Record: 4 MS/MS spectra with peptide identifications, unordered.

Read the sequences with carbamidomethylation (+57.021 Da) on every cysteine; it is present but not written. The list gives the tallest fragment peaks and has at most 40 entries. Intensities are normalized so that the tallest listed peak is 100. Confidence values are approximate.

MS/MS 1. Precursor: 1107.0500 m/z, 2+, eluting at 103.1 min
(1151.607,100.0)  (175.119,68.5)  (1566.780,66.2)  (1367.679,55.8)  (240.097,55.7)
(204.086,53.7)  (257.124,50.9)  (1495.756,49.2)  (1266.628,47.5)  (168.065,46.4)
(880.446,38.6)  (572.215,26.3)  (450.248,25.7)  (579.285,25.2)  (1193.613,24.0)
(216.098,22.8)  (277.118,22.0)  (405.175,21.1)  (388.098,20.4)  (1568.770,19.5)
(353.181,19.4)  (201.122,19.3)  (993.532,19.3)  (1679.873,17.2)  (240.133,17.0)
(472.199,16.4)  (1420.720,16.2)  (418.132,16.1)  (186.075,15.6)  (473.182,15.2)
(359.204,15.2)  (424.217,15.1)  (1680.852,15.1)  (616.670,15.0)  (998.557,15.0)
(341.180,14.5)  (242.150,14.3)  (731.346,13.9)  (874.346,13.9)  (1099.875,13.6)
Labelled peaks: 175.119 y1+ +R | 450.248 y3+ +FQ | 579.285 y4+ +E | 880.446 y7+ +STL | 993.532 y8+ +L | 1151.607 y10+ +GT | 1266.628 y11+ +D | 1367.679 y12+ +T | 1495.756 y13+ +Q | 1566.780 y14+ +A | 1679.873 y15+ +L | 277.118 b2+ +FE | 405.175 b3+ +Q | 201.122 internal LS | 242.150 internal QL | 257.124 internal QQ
Assignment: FEQQLAQTDGTLSTLEFQR at M+1 - 90%
Modified residues: none
Protein's organism: Homo sapiens
Observed mass: 2212.085 Da (M+1 peak)
Order taken from the database: F1-E2, G10-T11, S13-L15, F17-Q18

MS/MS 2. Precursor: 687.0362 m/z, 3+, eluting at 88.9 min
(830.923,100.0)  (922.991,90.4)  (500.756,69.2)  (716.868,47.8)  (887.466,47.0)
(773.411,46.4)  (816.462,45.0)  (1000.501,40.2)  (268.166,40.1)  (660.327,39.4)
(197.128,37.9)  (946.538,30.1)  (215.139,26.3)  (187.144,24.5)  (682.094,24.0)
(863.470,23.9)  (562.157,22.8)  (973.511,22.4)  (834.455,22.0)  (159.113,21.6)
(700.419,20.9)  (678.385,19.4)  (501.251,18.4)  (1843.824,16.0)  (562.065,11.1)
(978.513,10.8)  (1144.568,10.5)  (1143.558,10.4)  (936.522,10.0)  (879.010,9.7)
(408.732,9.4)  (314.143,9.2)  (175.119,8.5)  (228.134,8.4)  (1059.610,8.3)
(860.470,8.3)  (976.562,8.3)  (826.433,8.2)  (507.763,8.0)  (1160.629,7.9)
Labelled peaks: 175.119 y1+ +R | 700.419 y5+ | 660.327 y11++ | 716.868 y12++ +L | 773.411 y13++ +I | 830.923 y14++ +D | 887.466 y15++ +I | 922.991 y16++ +A | 973.511 y17++ +T | 215.139 b2+ +LT | 197.128 b2-H2O+ | 268.166 b3-H2O+ | 187.144 a2+
Assignment: LTAIDILTTCAADIQRQR - 99%
Modified residues: only the fixed ones
Protein's organism: Homo sapiens
Observed mass: 2058.087 Da
Order taken from the database: T8-D13, I14-Q17

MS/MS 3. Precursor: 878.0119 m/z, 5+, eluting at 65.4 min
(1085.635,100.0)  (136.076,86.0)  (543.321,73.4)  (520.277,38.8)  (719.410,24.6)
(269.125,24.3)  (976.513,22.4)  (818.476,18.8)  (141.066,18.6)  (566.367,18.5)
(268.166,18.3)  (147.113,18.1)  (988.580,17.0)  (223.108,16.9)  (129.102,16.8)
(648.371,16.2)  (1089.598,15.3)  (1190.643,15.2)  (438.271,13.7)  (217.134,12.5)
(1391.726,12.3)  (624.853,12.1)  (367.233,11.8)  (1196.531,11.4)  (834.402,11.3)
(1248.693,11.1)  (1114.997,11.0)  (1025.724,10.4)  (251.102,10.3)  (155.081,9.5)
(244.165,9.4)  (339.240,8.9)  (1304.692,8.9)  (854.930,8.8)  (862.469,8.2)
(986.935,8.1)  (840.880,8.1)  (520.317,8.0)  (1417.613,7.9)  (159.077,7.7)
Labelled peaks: 147.113 y1+ +K | 520.277 y4+ +PFE | 648.371 y5+ +K | 719.410 y6+ +A | 818.476 y7+ +V | 988.580 y9+ +GL | 1085.635 y10+ +P | 543.321 y10++ | 1248.693 y11+ +Y | 624.853 y11++ | 854.930 y16++ | 159.077 b2+ +AS | 129.102 y1-H2O+ | 141.066 b2-H2O+ | 269.125 b3-H2O+ | 155.081 internal PG | 223.108 internal SY-CO | 251.102 internal SY | 268.166 internal PGL | 367.233 internal PGLV | 438.271 internal PGLVA | 566.367 internal PGLVAK | 136.076 immonium Y
Assignment: ASQPFSM(ox)QPHGVFYEKDYEGTVYNDGSSYPGLVAKPFEK - 90%
Modified residues: oxidation on M7
Protein's organism: Homo sapiens
Observed mass: 4385.023 Da
Order taken from the database: A1-S2, Q3-Y23, N24-S28, G31-L32, P36-E38

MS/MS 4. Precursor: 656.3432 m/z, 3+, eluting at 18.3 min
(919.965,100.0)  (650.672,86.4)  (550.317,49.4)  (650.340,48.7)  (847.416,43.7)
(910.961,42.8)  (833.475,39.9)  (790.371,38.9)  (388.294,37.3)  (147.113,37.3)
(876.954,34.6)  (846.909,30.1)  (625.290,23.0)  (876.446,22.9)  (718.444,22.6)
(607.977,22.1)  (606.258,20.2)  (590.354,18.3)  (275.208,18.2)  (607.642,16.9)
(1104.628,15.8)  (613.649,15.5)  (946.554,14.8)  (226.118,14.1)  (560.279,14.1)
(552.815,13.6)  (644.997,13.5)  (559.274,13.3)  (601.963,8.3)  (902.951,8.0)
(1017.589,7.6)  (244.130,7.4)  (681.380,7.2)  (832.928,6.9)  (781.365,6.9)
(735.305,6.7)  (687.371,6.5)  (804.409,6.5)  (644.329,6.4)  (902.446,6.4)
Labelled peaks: 147.113 y1+ +K | 275.208 y2+ +K | 388.294 y3+ +L | 590.354 y5+ +SD | 718.444 y6+ +K | 833.475 y7+ +D | 946.554 y8+ +L | 1017.589 y9+ +A | 1104.628 y10+ +S | 552.815 y10++ | 681.380 y12++ +KE | 804.409 y14++ +MD | 832.928 y15++ +G | 876.446 y16++ +S | 919.965 y17++ +S | 613.649 y17+++ | 606.258 b6+ | 625.290 b12++ | 790.371 b15++ +KSD | 846.909 b16++ +L | 910.961 b17++ +K | 559.274 b11-NH3++ | 781.365 b15-H2O++ | 902.446 b17-NH3++ | 650.340 prec-H2O+++ | 650.672 prec-NH3+++ | 244.130 internal DK | 847.416 b16++ isotope | 876.954 y16++ isotope | 902.951 b17-NH3++ isotope
Assignment: KSSGMDKESALDKSDLKK - 99%
Modified residues: none
Protein's organism: Homo sapiens
Observed mass: 1966.008 Da
Order taken from the database: M5-D6, K7-E8, S14-D15

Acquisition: Species of origin: Homo sapiens. Enzyme used for proteolysis: trypsin. Fragmentation was done with HCD.